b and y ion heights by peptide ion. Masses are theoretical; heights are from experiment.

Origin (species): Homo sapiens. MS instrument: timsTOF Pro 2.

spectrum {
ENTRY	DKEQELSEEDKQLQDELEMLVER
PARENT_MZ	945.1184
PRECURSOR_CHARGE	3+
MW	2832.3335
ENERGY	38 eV
373.172|482 (b3)
403.230|999 (y3)
630.273|545 (b5)
666.302|768 (b11(2+))
776.397|810 (y6)
830.389|475 (b7)
873.441|782 (y14(2+))
889.481|510 (y7)
959.432|168 (b8)
1018.524|391 (y8)
1029.479|587 (b17(2+))
1133.551|789 (y9)
1231.092|566 (y20(2+))
1261.609|349 (y10)
1374.693|454 (y11)
}

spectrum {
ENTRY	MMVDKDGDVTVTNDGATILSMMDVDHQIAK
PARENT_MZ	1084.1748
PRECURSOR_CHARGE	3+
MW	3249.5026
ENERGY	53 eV
459.293|853 (y4)
477.184|267 (b4)
496.215|385 (b9(2+))
528.761|325 (y9(2+))
546.739|350 (b10(2+))
594.281|398 (y10(2+))
596.352|767 (y5)
605.279|325 (b5)
637.797|560 (y11(2+))
646.797|897 (b12(2+))
694.339|423 (y12(2+))
711.378|255 (y6)
720.305|366 (b6)
750.881|140 (y13(2+))
777.327|223 (b7)
789.842|35 (b15(2+))
801.405|350 (y14(2+))
810.447|382 (y7)
825.361|309 (b16(2+))
865.434|200 (y16(2+))
875.885|369 (b17(2+))
892.354|165 (b8)
925.474|274 (y8)
979.969|270 (y18(2+))
988.969|999 (b19(2+))
991.422|130 (b9)
1030.493|274 (y19(2+))
1032.485|484 (b20(2+))
1056.514|318 (y9)
1080.027|223 (y20(2+))
1092.470|102 (b10)
1130.551|360 (y21(2+))
1163.525|150 (b22(2+))
1187.555|379 (y10)
1191.538|258 (b11)
1266.109|604 (y24(2+))
1274.587|522 (y11)
1292.586|286 (b12)
1323.623|433 (y25(2+))
1387.670|185 (y26(2+))
1387.671|188 (y12)
1406.629|105 (b13)
1460.645|296 (b27(2+))
1500.755|124 (y13)
}

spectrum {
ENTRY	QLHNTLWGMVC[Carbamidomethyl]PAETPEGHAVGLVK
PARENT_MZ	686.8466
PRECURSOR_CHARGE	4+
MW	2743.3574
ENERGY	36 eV
475.746|737 (b8(2+))
503.788|619 (y10(2+))
541.266|725 (b9(2+))
586.392|335 (y6)
594.299|558 (b5)
618.833|999 (y12(2+))
654.351|380 (y13(2+))
702.878|536 (y14(2+))
707.383|441 (b6)
723.451|140 (y7)
780.473|569 (y8)
782.893|569 (y15(2+))
893.463|486 (b7)
926.458|491 (y18(2+))
950.484|402 (b8)
1006.568|430 (y10)
1081.525|681 (b9)
1107.616|547 (y11)
1340.624|134 (b11)
}

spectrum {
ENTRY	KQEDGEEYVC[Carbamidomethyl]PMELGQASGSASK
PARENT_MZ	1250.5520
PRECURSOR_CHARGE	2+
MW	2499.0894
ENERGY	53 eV
449.235|623 (y5)
501.230|999 (b4)
536.267|893 (y6)
687.294|453 (b6)
792.385|574 (y9)
905.469|850 (y10)
979.400|305 (b8)
1034.511|319 (y11)
1078.469|744 (b9)
1262.604|602 (y13)
1422.635|574 (y14)
}

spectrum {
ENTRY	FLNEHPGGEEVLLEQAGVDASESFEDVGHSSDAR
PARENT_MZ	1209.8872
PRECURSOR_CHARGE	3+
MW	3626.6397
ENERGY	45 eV
246.156|364 (y2)
361.183|206 (y3)
365.167|474 (y7(2+))
375.203|444 (b3)
414.702|620 (y8(2+))
448.215|411 (y4)
472.215|569 (y9(2+))
504.245|496 (b4)
535.247|419 (y5)
555.746|632 (b10(2+))
605.280|636 (b11(2+))
610.271|481 (y11(2+))
641.304|555 (b5)
653.787|419 (y12(2+))
661.822|367 (b12(2+))
672.306|551 (y6)
718.308|411 (y13(2+))
718.364|492 (b13(2+))
729.327|771 (y7)
738.357|257 (b6)
761.824|239 (y14(2+))
782.886|40 (b14(2+))
795.378|364 (b7)
797.342|999 (y15(2+))
828.396|283 (y8)
882.434|338 (b16(2+))
904.390|356 (y17(2+))
910.944|48 (b17(2+))
932.901|411 (y18(2+))
943.423|320 (y9)
960.479|367 (b18(2+))
968.419|569 (y19(2+))
981.442|393 (b9)
1017.992|73 (b19(2+))
1032.449|364 (y20(2+))
1053.510|430 (b20(2+))
1072.465|316 (y10)
1096.970|294 (y21(2+))
1153.512|312 (y22(2+))
1161.548|253 (b22(2+))
1209.553|264 (b11)
1210.054|88 (y23(2+))
1219.534|224 (y11)
1306.566|81 (y12)
1322.638|40 (b12)
1343.119|455 (b25(2+))
1388.631|301 (y26(2+))
1400.633|40 (b26(2+))
1435.608|77 (y13)
1435.722|198 (b13)
1494.179|213 (y29(2+))
1522.641|349 (y14)
1562.708|37 (y30(2+))
1590.723|422 (b30(2+))
1593.678|99 (y15)
1684.251|261 (y32(2+))
1691.753|195 (b32(2+))
}